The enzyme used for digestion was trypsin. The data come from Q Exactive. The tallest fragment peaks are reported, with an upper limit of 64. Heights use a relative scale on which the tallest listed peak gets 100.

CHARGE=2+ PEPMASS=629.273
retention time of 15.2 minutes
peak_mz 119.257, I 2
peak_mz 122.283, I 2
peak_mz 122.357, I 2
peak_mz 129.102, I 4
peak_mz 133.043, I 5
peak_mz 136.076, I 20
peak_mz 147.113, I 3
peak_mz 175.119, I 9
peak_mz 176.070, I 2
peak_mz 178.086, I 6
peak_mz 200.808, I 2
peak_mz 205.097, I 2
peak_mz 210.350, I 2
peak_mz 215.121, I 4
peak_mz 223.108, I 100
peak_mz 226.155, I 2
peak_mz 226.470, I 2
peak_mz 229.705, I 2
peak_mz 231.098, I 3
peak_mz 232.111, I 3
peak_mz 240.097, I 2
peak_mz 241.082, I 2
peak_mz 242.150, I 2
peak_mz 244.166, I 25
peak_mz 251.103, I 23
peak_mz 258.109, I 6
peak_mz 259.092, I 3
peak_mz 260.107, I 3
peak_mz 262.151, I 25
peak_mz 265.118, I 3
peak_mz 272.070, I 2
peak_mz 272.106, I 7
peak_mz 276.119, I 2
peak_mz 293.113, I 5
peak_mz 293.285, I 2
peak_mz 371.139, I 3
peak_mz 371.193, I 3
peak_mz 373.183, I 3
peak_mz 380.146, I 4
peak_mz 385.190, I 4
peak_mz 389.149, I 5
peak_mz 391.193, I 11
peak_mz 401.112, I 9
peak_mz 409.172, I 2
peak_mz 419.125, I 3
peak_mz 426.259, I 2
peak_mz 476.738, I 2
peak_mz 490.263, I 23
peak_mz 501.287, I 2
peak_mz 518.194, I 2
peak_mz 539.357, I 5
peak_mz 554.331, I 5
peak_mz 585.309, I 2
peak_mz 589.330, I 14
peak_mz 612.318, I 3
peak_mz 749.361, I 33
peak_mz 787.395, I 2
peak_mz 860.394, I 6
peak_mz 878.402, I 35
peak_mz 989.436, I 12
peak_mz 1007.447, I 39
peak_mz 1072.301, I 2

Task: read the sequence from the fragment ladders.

The precursor m/z of 629.273 at charge 2+ translates to a neutral mass of 1256.531 Da.

The y ions, taken from the C-terminus, build up from water plus a proton (19.018):
y1 175.119: +156.101 = R
y2 262.151: +87.032 = S
y3 391.193: +129.042 = E
y4 490.263: +99.070 = V
y5 589.330: +99.067 = V
y6 749.361: +160.031 = C(+57.02)
y7 878.402: +129.041 = E
y8 1007.447: +129.045 = E
Gap between the last y ion and the whole peptide (MH+): 250.09 = tentatively S + Y, order unknown

From the N-terminus, the b series, with one proton (1.007) as its origin:
b2 251.103: +250.096 = tentatively S + Y, order unknown
b3 380.146: +129.043 = E

Partial sequence: [250.096]EEC[Carbamidomethyl]VVESR.

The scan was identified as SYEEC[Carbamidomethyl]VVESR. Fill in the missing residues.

SY accounts for the 250.096 gap (calc. 250.095).
Total: 1256.534 Da calculated, 1256.531 Da from the precursor.

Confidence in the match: confident, 99%
What each peak is:
y1+ +R: 175.119
y2+ +S: 262.151
y3+ +E: 391.193
y4+ +V: 490.263
y5+ +V: 589.330
y6+ +C[Carbamidomethyl]: 749.361
y7+ +E: 878.402
y8+ +E: 1007.447
b2+ +SY: 251.103
b3+ +E: 380.146
y3-H2O+: 373.183
y7-H2O+: 860.394
y8-H2O+: 989.436
a2+: 223.108
internal EE-CO: 231.098
internal C[Carbamidomethyl]V-CO: 232.111
internal EE-H2O: 241.082
internal EE: 259.092
internal C[Carbamidomethyl]V: 260.107
internal YE-CO: 265.118
internal YE: 293.113
internal EC[Carbamidomethyl]V-H2O: 371.139
internal EC[Carbamidomethyl]V: 389.149
internal EEC[Carbamidomethyl]-H2O: 401.112
internal EEC[Carbamidomethyl]: 419.125
internal EEC[Carbamidomethyl]V: 518.194
Imm-C(cam): 133.043
Imm-Y: 136.076